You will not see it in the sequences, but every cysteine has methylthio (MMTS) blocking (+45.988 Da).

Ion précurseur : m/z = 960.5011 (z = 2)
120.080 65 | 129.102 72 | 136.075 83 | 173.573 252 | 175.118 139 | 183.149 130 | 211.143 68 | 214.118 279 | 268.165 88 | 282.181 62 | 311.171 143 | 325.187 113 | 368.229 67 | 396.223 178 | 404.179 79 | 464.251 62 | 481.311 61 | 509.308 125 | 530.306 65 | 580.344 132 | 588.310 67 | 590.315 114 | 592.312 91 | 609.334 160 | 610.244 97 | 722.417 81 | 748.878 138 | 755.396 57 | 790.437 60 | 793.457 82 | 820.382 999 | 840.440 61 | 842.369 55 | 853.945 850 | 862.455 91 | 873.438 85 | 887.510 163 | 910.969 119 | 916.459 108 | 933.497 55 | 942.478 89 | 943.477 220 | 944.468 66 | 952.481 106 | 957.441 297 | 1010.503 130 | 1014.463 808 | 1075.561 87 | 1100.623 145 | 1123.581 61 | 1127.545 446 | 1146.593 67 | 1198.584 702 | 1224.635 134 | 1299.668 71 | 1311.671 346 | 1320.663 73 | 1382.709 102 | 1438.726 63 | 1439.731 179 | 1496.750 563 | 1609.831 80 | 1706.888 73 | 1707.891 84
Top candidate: VNPLGGAIALGHPLGCTGAR (99%)
Mods: only the fixed ones; Chemical formula: C82H138N26O23S2; Precursor mass error: +0.4 ppm; Explained intensity: 73%; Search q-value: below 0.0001; Precursor neutral mass: 1918.988 Da
Peaks accounted for: 175.12 = y1 | 610.24 = y6 | 820.38 = y8 | 957.44 = y9 | 1014.46 = y10 | 1127.55 = y11 | 1198.58 = y12 | 1311.67 = y13 | 1382.71 = y14 | 1439.73 = y15 | 1496.75 = y16 | 748.88 = y16^2 | 1609.83 = y17 | 1706.89 = y18 | 853.95 = y18^2 | 910.97 = y19^2 | 214.12 = b2 | 311.17 = b3 | 609.33 = b7 | 722.42 = b8 | 793.46 = b9 | 1100.62 = b12 | 873.44 = b19^2 | 464.25 = b5-17 | 592.31 = b7-17 | 183.15 = internal PL-28 | 211.14 = internal PL | 268.17 = internal PLG | 325.19 = internal NPL | 396.22 = internal PLGGA | 509.31 = internal PLGGAI | 1707.89 = y18 13C

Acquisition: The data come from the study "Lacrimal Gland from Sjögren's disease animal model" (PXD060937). Organism of origin: Mus musculus. Sample details: material: lacrimal gland; strain: NOR/LtJ (NOD-derived); health: Sjögren's disease model (dry eye); time: 38 weeks of age; extract: urea lysate, S-Trap tryptic digest. The peptides result from digestion with trypsin. Fragmentation was carried out by HCD, with Orbitrap Fusion ETD as the instrument.